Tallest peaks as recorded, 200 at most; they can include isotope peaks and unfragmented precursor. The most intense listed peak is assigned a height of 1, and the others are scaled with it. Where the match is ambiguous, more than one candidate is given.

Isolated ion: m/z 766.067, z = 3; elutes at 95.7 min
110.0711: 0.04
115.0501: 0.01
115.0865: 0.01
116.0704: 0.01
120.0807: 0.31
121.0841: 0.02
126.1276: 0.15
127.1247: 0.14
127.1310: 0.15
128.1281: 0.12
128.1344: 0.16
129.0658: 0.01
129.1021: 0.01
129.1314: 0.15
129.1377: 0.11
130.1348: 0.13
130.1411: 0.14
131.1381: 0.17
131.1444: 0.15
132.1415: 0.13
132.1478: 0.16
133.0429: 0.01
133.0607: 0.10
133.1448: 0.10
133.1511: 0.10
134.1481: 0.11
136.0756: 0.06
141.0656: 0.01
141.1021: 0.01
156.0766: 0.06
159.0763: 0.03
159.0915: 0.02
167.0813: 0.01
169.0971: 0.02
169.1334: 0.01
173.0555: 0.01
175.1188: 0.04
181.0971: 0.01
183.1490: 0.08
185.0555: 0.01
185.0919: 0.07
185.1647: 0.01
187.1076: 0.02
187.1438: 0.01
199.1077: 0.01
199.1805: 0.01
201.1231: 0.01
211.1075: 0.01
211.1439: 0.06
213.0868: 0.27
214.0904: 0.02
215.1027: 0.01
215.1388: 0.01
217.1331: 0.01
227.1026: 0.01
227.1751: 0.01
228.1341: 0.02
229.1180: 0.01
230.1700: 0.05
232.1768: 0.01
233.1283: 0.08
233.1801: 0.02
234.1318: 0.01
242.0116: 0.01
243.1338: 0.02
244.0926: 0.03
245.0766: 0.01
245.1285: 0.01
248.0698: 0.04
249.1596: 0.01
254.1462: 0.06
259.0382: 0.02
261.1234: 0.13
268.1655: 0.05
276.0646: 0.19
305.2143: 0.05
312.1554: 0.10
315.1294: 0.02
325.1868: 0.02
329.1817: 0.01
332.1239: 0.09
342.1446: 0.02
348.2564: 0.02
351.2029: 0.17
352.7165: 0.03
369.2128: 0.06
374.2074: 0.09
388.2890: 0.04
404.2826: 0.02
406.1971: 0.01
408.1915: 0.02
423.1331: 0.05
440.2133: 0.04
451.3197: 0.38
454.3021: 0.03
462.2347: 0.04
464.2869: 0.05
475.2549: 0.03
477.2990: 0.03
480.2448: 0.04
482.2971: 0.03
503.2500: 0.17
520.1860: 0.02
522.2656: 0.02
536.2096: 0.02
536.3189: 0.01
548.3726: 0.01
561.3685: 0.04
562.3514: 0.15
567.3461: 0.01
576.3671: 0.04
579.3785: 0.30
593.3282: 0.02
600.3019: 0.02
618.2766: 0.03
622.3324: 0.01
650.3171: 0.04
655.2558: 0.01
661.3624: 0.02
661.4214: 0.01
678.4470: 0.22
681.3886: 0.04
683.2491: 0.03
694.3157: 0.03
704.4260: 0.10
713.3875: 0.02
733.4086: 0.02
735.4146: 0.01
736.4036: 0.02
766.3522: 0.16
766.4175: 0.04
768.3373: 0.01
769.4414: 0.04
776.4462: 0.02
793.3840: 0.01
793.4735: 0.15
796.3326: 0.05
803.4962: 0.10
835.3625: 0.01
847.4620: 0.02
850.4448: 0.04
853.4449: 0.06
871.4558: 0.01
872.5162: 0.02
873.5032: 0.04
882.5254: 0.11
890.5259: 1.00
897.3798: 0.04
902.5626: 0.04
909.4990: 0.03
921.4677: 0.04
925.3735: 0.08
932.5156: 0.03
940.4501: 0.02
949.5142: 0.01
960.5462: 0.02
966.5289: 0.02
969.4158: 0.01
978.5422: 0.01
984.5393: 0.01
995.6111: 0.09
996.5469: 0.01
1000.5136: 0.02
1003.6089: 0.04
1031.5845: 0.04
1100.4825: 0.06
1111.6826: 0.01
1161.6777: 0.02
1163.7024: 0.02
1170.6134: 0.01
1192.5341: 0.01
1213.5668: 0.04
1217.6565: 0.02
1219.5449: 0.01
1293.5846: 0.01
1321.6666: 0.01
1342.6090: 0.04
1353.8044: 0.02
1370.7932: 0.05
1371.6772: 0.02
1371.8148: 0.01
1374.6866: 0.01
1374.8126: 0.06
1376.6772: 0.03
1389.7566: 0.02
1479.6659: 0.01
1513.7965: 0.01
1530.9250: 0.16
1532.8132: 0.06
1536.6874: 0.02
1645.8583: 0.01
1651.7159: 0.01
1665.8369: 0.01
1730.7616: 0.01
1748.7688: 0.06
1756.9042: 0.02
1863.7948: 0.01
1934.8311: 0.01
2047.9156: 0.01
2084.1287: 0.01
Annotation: 451.3197 (y1), 579.3785 (y2), 678.4470 (y3), 793.4735 (y4), 890.5259 (y5), 1003.6089 (y6), 1161.6777 (y8), 1371.8148 (y10), 276.0646 (b2), 423.1331 (b3), 520.1860 (b4), 683.2491 (b5), 796.3326 (b6), 925.3735 (b7), 1192.5341 (b10), 1293.5846 (b11), 561.3685 (y2-H2O), 562.3514 (y2-NH3), 661.4214 (y3-NH3), 776.4462 (y4-NH3), 872.5162 (y5-H2O), 873.5032 (y5-NH3), 1353.8044 (y10-H2O), 248.0698 (a2), 655.2558 (a5), 768.3373 (a6), 897.3798 (a7), 141.0656 (internal GT-H2O), 159.0763 (internal GT), 183.1490 (internal PL-CO), 185.0919 (internal PD-CO), 187.1076 (internal DV-CO), 187.1438 (internal TI-CO), 199.1077 (internal EP-CO), 211.1439 (internal PL), 213.0868 (internal PD), 215.1027 (internal DV), 215.1388 (internal TI), 217.1331 (internal FP-CO), 227.1026 (internal EP), 228.1341 (internal VQ), 233.1283 (internal PY-CO), 243.1338 (internal LE), 245.1285 (internal FP), 261.1234 (internal PY), 268.1655 (internal PLG), 312.1554 (internal PDV), 369.2128 (internal PLGT), 374.2074 (internal PYL), 406.1971 (internal YLE), 408.1915 (internal FPY), 440.2133 (internal PDVQ), 482.2971 (internal PLGTI), 503.2500 (internal PYLE), 600.3019 (internal PYLEP), 713.3875 (internal PYLEPL), 120.0807 (immonium F), 133.0429 (immonium C(cam)), 136.0756 (immonium Y), 305.2143 (whole tag), 126.1276 (tag reporter), 127.1247 (tag reporter), 127.1310 (tag reporter), 128.1281 (tag reporter), 128.1344 (tag reporter), 129.1314 (tag reporter), 129.1377 (tag reporter), 130.1348 (tag reporter), 130.1411 (tag reporter), 131.1381 (tag reporter), 131.1444 (tag reporter), 132.1415 (tag reporter), 132.1478 (tag reporter), 133.1448 (tag reporter), 133.1511 (tag reporter), 134.1481 (tag reporter), 121.0841 (immonium F isotope), 214.0904 (internal PD isotope), 234.1318 (internal PY-CO isotope)
Assignment: DC(+57.02)FPYLEPLGTIPDVQK(+304.21)
Probability: 99%
Could also be: nothing close
PTMs: carbamidomethylation on C2 and a TMTpro tag on K17 | Elemental formula: C99[13C]7H163N21[15N]2O31S | Monoisotopic mass: 2295.1782 Da | Bond coverage: 14 of 16 | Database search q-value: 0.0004 | From protein: Inactive phospholipase C-like protein 1 (Plcl1, Q62688) | Observed mass: 2295.179 Da | Stretches of unproven order: D1-C2, P8-L9

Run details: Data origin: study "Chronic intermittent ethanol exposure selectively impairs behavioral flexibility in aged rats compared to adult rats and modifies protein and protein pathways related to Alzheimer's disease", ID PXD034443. The sample was sourced from Rattus norvegicus. The sample: material: hippocampus; time: young adult (8 weeks old at start); tmt mix: ethanol gavage and water gavage rats; fraction: 21. Digestion protease: trypsin. Recorded on Q Exactive HF.